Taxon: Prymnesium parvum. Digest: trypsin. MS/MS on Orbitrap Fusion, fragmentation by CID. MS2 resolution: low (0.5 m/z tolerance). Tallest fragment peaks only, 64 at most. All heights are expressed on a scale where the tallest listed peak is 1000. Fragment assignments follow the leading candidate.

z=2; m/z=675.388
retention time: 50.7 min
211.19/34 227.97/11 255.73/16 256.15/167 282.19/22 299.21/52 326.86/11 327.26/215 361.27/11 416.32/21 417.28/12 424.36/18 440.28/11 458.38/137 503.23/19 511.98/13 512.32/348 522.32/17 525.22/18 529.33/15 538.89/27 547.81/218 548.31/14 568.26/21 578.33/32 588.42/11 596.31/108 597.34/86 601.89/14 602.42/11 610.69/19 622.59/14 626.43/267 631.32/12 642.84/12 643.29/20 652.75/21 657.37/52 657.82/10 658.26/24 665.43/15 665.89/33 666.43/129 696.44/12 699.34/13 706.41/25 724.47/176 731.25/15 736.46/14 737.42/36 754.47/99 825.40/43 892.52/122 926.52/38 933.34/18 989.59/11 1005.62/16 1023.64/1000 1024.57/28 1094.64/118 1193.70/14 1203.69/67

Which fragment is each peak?
b3 = 256.15 | a4 = 299.21 | b4 = 327.26 | y3 = 361.27 | y4 = 458.38 | y10^2 = 512.32 | y11-H2O^2 = 538.89 | y11^2 = 547.81 | b7-H2O = 578.33 | b7 = 596.31 | y6 = 626.43 | parent-H2O^2 = 666.43 | b8-H2O = 706.41 | b8 = 724.47 | y7-NH3 = 737.42 | y7 = 754.47 | y8 = 825.40 | b10 = 892.52 | y9 = 926.52 | b11 = 989.59 | y10 = 1023.64 | y10 iso1 = 1024.57 | y11 = 1094.64 | b13 = 1203.69

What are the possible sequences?
- GVVAPTAQPAPTIK	0.99

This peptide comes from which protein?
Uncharacterized protein (AB1Y20_014834, A0AB34JZL4), residues 134 to 147.

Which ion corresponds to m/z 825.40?
That peak, m/z 825.40, is y8: the last 8 residues (AQPAPTIK), charge 1+.